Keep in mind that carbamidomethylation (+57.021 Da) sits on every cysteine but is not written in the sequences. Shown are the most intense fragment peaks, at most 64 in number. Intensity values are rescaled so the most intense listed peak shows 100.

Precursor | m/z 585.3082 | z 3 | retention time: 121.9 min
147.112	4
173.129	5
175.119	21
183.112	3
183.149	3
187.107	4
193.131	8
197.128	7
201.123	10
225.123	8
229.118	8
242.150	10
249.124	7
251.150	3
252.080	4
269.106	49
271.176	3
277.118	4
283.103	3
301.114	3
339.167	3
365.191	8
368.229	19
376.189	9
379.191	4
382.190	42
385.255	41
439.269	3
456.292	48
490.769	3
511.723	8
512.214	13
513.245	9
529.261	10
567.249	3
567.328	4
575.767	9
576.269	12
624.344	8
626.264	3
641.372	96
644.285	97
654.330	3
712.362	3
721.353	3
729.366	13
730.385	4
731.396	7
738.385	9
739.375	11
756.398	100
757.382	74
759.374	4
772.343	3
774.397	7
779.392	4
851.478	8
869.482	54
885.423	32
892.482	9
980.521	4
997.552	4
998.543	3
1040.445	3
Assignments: 175.119 -> y1, 385.255 -> y3, 193.131 -> y3^2, 456.292 -> y4, 641.372 -> y6, 756.398 -> y7, 869.482 -> y8, 269.106 -> b2, 382.190 -> b3, 529.261 -> b4, 644.285 -> b5, 379.191 -> b6^2, 885.423 -> b7, 271.176 -> y2-17, 368.229 -> y3-17, 439.269 -> y4-17, 567.328 -> y5-17, 624.344 -> y6-17, 738.385 -> y7-18, 739.375 -> y7-17, 851.478 -> y8-18, 201.123 -> internal-DI-28, 229.118 -> internal-DI, 242.150 -> internal-IQ, 251.150 -> internal-HL, 301.114 -> internal-DGQ, 376.189 -> internal-LFD, 513.245 -> internal-HLFD
Possible sequences:
1. MHLFDIQLDGQAPLR: 99%
Calculated monoisotopic mass: 1752.8981 Da; Error: +2.6 ppm; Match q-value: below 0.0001; Observed mass: 1752.903 Da; Residues the ladder does not order: M1-H2, G10-Q11, P13-L14

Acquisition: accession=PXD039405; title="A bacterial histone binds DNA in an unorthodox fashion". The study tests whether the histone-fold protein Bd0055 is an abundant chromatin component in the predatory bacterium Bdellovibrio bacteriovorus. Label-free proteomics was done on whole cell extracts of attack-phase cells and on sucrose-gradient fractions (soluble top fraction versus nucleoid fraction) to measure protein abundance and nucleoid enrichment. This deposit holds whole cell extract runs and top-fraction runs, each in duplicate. Sample details: organism: Bdellovibrio bacteriovorus; material: cells; extract: whole cell extract; method: Q Exactive, HCD, 120 min gradient. Proteins were subjected to digestion with trypsin. The technique used to fragment the peptides was HCD.